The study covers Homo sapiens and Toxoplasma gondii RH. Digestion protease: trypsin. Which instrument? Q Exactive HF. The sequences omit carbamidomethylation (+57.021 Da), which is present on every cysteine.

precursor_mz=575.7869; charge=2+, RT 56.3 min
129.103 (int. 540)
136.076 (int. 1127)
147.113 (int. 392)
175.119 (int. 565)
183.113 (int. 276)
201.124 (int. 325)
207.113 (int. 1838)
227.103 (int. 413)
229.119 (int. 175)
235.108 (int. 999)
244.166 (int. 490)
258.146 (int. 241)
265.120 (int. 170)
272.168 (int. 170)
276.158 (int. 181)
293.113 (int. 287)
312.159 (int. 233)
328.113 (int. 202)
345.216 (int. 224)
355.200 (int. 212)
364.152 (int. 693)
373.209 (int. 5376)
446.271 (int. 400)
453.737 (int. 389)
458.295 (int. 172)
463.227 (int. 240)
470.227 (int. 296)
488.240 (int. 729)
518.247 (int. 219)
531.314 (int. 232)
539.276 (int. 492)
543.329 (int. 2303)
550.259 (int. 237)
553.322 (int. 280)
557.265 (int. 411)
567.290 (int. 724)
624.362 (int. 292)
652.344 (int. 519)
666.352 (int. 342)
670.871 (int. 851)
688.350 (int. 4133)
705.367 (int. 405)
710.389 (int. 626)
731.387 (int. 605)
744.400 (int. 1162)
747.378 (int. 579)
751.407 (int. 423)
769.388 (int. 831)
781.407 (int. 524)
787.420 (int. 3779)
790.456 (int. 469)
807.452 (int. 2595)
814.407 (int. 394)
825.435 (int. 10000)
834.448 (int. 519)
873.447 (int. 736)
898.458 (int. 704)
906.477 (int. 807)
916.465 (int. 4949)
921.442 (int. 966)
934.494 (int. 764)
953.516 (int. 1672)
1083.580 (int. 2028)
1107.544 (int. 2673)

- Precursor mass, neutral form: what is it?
  The m/z less the proton mass (1.00728), all multiplied by 2, is 1149.559 Da.

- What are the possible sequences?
  AYEVLSDPEK
Match confidence: secure

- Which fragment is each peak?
  129.10 (y1-H2O) | 136.08 (imm. Y) | 147.11 (y1) | 207.11 (a2) | 235.11 (b2) | 258.15 (y2-H2O) | 276.16 (y2) | 355.20 (y3-H2O) | 364.15 (b3) | 373.21 (y3) | 463.23 (b4) | 470.23 (y4-H2O) | 488.24 (y4) | 557.27 (y5-H2O) | 688.35 (y6) | 787.42 (y7) | 898.46 (y8-H2O) | 916.47 (y8)

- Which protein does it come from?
  DnaJ domain-containing protein (BN1205_095340, A0A125YKU7, Toxoplasma gondii), residues 73 to 82; it is shared, with other genes numbering 1.

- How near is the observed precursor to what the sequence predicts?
  The calculated value is m/z 575.7850, and the resulting error is +3.4 ppm.